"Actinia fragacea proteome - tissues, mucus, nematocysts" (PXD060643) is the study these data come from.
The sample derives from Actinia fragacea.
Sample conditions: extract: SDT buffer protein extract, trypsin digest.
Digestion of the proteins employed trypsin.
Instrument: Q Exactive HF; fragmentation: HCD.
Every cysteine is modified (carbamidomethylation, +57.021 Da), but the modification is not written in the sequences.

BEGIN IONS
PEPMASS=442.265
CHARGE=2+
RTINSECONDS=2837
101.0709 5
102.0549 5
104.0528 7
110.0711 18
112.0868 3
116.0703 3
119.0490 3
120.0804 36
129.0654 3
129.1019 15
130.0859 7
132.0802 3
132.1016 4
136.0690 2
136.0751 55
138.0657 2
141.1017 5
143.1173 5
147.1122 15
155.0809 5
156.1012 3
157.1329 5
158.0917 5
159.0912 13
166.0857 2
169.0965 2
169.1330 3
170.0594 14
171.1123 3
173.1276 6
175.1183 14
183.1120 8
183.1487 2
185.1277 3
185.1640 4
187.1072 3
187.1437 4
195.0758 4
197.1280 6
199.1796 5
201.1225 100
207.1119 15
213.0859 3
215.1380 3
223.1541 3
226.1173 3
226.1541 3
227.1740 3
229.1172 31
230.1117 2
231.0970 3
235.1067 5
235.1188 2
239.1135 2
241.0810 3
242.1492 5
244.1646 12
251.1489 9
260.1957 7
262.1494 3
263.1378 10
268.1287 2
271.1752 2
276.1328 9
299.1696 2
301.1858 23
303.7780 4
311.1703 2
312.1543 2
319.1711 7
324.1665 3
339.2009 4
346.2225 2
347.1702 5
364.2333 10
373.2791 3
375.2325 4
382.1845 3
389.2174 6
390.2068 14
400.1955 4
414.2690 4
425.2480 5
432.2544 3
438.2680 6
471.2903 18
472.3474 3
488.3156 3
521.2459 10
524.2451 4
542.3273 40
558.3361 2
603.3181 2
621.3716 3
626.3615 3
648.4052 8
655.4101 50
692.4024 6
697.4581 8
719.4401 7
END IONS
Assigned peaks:
- y_1 +K, 147.1122
- y_2 +P, 244.1646
- y_3 +G, 301.1858
- y_4 +I, 414.2690
- y_5 +G, 471.2903
- y_6 +A, 542.3273
- y_7 +L, 655.4101
- b_2 +DL, 229.1172
- y_1-H2O, 129.1019
- y_1-NH3, 130.0859
- y_2-H2O, 226.1541
- a_2, 201.1225
- internal-LAG, 242.1492
- internal-AGIG, 299.1696
Best candidate: DLLAGIGPK [confident, 99%]
PTMs: none | Chemical formula: C40H70N10O12 | Monoisotopic mass: 882.5175 Da | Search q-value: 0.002 | Peptide ends: one end was not made by the enzyme | Residues whose order the peaks leave open: D1-L2